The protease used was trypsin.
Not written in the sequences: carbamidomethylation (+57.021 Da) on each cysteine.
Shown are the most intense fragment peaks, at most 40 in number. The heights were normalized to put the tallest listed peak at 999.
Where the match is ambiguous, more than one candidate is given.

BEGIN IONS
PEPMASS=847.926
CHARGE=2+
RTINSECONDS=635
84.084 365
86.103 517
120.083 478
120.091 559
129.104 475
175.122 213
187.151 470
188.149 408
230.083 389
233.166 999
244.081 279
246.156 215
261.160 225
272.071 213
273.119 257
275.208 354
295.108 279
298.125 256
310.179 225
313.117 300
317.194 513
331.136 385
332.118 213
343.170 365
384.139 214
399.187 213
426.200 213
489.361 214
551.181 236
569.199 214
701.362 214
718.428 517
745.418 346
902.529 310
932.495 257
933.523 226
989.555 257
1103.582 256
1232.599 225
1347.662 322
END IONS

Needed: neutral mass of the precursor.
It is 1693.837 Da, since (m/z − 1.00728) × 2 gives that value.

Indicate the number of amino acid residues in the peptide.
The peptide is 15 residues long.

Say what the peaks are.
y2 +KK	275.208
y6	718.428
y8 +AI	902.529
y9 +S	989.555
y10 +N	1103.582
y12 +DE	1347.662
b2 +FL	261.160
y1-H2O	129.104
y6-NH3	701.362
a2	233.166
int(NSA)	273.119
imm. F	120.083

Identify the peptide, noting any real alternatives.
FLSDENSAINDTLKK
Confidence: very high

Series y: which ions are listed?
y2, y6, y8, y9, y10 and y12.

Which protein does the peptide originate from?
Chemotaxis protein (BB451_00780, A0AB73QR87, Helicobacter pylori), residues 73 to 87 (not unique: other genes encoding it, 4).

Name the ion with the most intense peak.
Identity of m/z 233.166: a2 - the first 2 residues (FL), charge 1+, minus CO.